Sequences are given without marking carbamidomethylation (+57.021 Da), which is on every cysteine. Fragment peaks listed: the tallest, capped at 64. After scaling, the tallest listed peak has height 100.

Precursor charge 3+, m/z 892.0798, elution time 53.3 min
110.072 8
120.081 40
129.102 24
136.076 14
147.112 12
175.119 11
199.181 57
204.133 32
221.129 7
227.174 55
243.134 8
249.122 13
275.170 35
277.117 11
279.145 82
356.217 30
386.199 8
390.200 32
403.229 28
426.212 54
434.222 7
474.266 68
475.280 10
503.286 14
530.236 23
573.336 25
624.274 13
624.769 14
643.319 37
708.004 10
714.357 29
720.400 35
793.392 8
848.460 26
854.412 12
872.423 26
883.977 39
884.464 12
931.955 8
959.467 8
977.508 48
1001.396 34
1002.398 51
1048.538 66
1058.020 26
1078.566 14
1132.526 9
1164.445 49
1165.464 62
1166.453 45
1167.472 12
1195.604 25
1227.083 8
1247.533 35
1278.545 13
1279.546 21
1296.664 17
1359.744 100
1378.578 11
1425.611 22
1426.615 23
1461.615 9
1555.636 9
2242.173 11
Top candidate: ASAHYIAGTMEDMTFAEQFVAQAGK
Confidence: very strong
Modified residues: none | Share of listed intensity explained: 43% | Bond coverage: 19 of 24 | Source protein: 11-beta-hydroxysteroid dehydrogenase 1 (HSD11B1, P28845) | Position in protein: 84-108 | Organism: Homo sapiens | Residues the ladder does not order: A1-Y5, M10-E11
Annotated peaks: imm H 110.072; imm F 120.081; y1-H2O 129.102; imm Y 136.076; y1 147.112; y2 204.133; internal TF-CO 221.129; internal TF 249.122; y3 275.170; b8²⁺ 386.199; y4 403.229; y5 474.266; b5 530.236; y6 573.336; b12²⁺ 624.274; b6 643.319; b7 714.357; y7 720.400; y8 848.460; b9-H2O 854.412; b9 872.423; y9 977.508; y10 1048.538; b11 1132.526; y11 1195.604; b12 1247.533; y12 1296.664; b13 1378.578; b14-H2O 1461.615

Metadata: The sample derives from Homo sapiens. The method of fragmentation was HCD.